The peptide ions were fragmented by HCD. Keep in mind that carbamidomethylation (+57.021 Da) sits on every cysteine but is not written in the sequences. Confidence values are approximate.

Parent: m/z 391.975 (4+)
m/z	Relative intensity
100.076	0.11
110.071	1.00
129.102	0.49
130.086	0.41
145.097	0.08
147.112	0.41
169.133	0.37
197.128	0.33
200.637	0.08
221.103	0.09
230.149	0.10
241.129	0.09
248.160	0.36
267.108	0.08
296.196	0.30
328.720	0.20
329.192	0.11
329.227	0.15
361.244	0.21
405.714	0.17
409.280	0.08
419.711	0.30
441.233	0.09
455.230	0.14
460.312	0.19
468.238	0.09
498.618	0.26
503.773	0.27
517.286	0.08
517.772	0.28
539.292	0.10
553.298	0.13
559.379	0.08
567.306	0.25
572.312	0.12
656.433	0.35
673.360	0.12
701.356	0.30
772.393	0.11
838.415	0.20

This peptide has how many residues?
Residue count: 14.

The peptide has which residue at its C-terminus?
Lysine, i.e. K.

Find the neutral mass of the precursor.
The value is 1563.871 Da, the product of (m/z − 1.00728) and 4.

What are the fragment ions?
110.07: immonium H
129.10: y1-H2O+
130.09: y1-NH3+
145.10: a2+
147.11: y1+
169.13: internal PV-CO
197.13: internal PV
230.15: y2-H2O+
248.16: y2+
267.11: internal EH
296.20: internal PVV
328.72: y6++
329.19: b3+
361.24: y3+
409.28: internal PVVL
455.23: b8++
460.31: y4+
498.62: y13+++
517.29: y9-NH3++
559.38: y5+
656.43: y6+
772.39: b7+

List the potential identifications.
ATRVSQEHPVVLTK
Reliability: very strong, 99%
Other possibilities: -

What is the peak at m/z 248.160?
The peak at m/z 248.160 comes from y2+, that is, the last 2 residues (TK), charge 1+.

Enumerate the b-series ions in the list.
b3, b7 and b8.

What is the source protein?
Carbamoyl-phosphate synthase [ammonia], mitochondrial (CPS1, P31327), residues 1155 to 1168.

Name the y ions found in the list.
y1, y2, y3, y4, y5, y6 and y13.